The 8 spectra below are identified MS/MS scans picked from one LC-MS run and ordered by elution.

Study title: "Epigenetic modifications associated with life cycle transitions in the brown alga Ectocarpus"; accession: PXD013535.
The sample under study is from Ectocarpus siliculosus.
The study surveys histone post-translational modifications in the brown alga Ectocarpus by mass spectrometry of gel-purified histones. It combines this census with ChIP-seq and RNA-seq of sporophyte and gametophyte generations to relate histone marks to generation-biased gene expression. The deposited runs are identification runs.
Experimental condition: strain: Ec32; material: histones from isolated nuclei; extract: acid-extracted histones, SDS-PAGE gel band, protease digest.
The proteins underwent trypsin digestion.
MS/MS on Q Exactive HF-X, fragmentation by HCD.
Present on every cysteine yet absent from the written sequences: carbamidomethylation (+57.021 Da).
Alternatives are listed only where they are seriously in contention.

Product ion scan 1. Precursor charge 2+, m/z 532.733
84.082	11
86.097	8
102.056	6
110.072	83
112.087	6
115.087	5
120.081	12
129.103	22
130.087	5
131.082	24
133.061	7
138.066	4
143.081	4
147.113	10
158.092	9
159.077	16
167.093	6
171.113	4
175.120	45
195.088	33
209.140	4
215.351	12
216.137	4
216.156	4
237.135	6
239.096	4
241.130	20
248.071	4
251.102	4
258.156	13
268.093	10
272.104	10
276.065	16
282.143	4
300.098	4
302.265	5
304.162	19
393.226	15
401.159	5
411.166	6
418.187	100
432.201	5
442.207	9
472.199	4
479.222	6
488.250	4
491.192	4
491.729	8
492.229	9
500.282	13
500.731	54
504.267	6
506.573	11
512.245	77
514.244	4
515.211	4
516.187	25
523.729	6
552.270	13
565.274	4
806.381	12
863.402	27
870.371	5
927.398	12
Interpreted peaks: y1 (175.120); y3 (393.226); y9 (927.398); b2 (195.088); y1-NH3 (158.092); y8-CH4SO (806.381); y9-CH4SO (863.402); a2 (167.093); precursor-H2O++ (523.729); imm(H) (110.072); imm(R-NH3) (112.087); imm(F) (120.081)
Proposed peptides:
1. HGGGTM[Oxidation]DAFR | 90%
Organism: Ectocarpus siliculosus | Measured neutral mass: 1063.451 Da

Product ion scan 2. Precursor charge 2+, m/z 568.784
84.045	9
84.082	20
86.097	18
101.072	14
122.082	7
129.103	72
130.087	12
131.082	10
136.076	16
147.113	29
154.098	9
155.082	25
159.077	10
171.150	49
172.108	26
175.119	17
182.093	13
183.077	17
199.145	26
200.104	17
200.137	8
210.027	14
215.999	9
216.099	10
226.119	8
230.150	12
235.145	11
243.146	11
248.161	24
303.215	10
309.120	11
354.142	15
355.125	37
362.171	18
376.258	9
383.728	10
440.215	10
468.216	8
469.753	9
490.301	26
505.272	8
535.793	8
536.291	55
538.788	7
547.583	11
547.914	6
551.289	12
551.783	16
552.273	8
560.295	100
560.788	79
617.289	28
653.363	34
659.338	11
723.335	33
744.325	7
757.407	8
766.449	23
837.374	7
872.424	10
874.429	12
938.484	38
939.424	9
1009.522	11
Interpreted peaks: y1 (147.113); y7 (723.335); y7++ (362.171); y8 (837.374); b2 (199.145); y1-H2O (129.103); y1-NH3 (130.087); y7-CH4SO (659.338); y9-CH4SO (874.429); a2 (171.150); imm(K-NH3) (84.082)
Proposed peptides:
1. VVTNPM[Oxidation]TGSSK | 90%
Organism: Ectocarpus siliculosus | Measured neutral mass: 1135.553 Da
Likely also present: QAGDLYNKTK, charge 2, m/z 569.30; its peaks: b2 (200.104); y2 (248.161); y3 (376.258); y4 (490.301); y5 (653.363); y6 (766.449)

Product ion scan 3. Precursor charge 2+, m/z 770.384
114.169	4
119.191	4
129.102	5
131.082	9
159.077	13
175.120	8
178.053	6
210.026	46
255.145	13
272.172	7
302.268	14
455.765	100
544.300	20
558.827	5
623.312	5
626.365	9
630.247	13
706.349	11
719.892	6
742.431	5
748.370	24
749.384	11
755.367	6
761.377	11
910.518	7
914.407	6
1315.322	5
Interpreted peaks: y1 (175.120); y2 (272.172); y6 (626.365); y8 (910.518); y8++ (455.765); b2 (159.077); b9 (630.247); b11 (914.407); y2-NH3 (255.145); a2 (131.082); precursor-H2O++ (761.377)
Proposed peptides:
1. TGGGGGGADQRPVSAPR | 90%
Organism: Ectocarpus siliculosus | Measured neutral mass: 1538.753 Da

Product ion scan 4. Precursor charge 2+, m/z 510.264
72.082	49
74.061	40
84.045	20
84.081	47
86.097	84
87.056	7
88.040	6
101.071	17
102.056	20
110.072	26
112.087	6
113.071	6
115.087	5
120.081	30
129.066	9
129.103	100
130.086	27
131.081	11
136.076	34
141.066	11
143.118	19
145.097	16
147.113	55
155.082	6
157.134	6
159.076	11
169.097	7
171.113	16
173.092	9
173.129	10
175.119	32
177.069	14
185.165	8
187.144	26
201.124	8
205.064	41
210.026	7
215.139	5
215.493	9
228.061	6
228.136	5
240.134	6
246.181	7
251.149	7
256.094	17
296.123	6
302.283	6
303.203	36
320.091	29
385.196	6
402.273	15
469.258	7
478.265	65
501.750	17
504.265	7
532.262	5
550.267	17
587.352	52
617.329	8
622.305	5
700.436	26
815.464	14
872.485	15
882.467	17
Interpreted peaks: y1 (147.113); y2 (246.181); y3 (303.203); y4 (402.273); y6 (587.352); y7 (700.436); y8 (815.464); y9 (872.485); b2 (205.064); b3 (320.091); y1-H2O (129.103); y1-NH3 (130.086); b2-CH4SO (141.066); b3-CH4SO (256.094); a2 (177.069); precursor-CH4SO++ (478.265); precursor-NH3++ (501.750); imm(V) (72.082); imm(Q-NH3) (84.045); imm(K-NH3) (84.081); imm(L/I) (86.097); imm(D) (88.040); imm(Q) (101.071)
Proposed peptides:
1. M[Oxidation]GDLGQVGVK | 99%
Organism: Ectocarpus siliculosus | Measured neutral mass: 1018.513 Da

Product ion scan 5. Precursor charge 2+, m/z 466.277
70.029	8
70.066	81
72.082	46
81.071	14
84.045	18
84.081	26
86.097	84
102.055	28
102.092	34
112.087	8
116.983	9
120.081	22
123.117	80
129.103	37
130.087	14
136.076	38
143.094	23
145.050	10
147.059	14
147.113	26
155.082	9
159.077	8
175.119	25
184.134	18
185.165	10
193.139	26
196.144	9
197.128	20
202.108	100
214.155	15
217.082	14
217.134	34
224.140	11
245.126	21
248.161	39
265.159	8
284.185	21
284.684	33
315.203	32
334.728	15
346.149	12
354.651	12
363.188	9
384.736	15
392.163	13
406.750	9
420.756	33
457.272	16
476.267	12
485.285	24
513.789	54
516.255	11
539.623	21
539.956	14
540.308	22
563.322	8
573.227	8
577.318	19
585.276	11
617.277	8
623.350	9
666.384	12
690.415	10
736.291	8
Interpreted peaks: y1 (147.113); y2 (248.161); y3 (363.188); y4 (476.267); y5 (577.318); y1-H2O (129.103); y1-NH3 (130.087); b2-H2O (224.140); b6-H2O (666.384); a2 (214.155); precursor-H2O++ (457.272); imm(Q-NH3) (84.045); imm(K-NH3) (84.081); imm(L/I) (86.097)
Proposed peptides:
1. QLLTLDTK | 99%
Organism: Ectocarpus siliculosus | Measured neutral mass: 930.539 Da

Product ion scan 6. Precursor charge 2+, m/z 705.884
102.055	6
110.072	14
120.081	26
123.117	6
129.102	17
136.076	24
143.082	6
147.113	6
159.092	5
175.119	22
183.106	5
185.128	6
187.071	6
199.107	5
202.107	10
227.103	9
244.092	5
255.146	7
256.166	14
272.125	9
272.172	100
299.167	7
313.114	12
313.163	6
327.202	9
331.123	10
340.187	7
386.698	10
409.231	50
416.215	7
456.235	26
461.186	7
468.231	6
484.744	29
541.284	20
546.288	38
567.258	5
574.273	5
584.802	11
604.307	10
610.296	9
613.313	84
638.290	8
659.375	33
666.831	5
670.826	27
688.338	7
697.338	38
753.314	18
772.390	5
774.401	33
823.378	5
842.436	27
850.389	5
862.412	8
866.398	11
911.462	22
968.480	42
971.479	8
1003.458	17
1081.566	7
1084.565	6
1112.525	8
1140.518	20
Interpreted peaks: y1 (175.119); y8 (842.436); y9 (971.479); y10 (1084.565); b2 (143.082); b3 (256.166); b4 (327.202); imm(E) (102.055)
Proposed peptides:
1. AALALEPEALDAAR | 90%
Organism: Ectocarpus siliculosus | Measured neutral mass: 1409.753 Da

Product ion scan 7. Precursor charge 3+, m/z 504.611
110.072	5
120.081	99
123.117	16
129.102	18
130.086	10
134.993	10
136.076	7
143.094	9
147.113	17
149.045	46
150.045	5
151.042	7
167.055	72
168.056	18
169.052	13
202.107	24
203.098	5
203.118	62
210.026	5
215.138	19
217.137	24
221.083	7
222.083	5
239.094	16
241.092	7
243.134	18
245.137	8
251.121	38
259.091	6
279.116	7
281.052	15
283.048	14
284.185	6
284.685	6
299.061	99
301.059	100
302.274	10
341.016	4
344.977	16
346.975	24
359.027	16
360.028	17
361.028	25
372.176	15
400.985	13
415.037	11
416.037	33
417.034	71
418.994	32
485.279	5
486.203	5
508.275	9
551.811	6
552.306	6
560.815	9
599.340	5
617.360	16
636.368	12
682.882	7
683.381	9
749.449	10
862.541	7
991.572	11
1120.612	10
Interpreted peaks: y1 (147.113); y4 (508.275); y5 (636.368); y6 (749.449); y7 (862.541); y8 (991.572); y9 (1120.612); y9++ (560.815); y10++ (617.360); y11++ (682.882); b2 (279.116); y1-H2O (129.102); y1-NH3 (130.086); y9-H2O++ (551.811); y9-NH3++ (552.306); a2 (251.121); internal IEE (372.176); imm(F) (120.081); y11++ isotope (683.381)
Proposed peptides:
1. FMIEEILKDFVK | 99%
Organism: Ectocarpus siliculosus | Measured neutral mass: 1510.811 Da

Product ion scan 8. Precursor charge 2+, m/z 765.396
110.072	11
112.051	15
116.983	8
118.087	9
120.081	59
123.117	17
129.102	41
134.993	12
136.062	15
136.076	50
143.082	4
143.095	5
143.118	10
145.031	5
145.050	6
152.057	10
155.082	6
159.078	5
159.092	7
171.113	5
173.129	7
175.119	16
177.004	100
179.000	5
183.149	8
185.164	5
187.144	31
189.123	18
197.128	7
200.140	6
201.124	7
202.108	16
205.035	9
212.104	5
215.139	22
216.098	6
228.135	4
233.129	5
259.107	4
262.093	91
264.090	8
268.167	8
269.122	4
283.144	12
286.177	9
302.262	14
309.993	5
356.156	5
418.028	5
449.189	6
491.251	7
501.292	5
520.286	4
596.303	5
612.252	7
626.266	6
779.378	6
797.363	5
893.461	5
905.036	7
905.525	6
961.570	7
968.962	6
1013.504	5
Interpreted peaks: y1 (118.087); y2 (189.123); y6 (491.251); b2 (215.139); b3 (286.177); y2-H2O (171.113); b2-H2O (197.128); b3-H2O (268.167); a2 (187.144); internal SGA (216.098); imm(F) (120.081)
Proposed peptides:
1. TLASTAFSLFSSGAAV | 90%
Organism: Ectocarpus siliculosus | Measured neutral mass: 1528.777 Da